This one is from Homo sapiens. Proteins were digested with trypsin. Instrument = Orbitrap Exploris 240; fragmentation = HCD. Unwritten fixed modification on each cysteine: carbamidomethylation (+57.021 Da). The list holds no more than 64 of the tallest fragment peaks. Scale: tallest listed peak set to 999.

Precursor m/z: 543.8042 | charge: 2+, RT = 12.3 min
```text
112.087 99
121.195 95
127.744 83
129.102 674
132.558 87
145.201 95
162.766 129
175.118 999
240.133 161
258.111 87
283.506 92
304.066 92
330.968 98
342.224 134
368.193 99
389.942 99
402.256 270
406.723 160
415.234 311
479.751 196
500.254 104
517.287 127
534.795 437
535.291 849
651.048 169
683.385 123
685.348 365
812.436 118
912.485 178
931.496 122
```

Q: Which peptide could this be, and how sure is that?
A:
1. KEQLADARR	very strong

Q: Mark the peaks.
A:
175.118 → y1
402.256 → y3
517.287 → y4
415.234 → y7²⁺
479.751 → y8²⁺
685.348 → b6
912.485 → b8
500.254 → y4-NH3
683.385 → y6-H2O
812.436 → y7-NH3
406.723 → y7-NH3²⁺
240.133 → b2-H2O
368.193 → b3-H2O
534.795 → precursor-H2O²⁺
535.291 → precursor-NH3²⁺
112.087 → Imm-R-NH3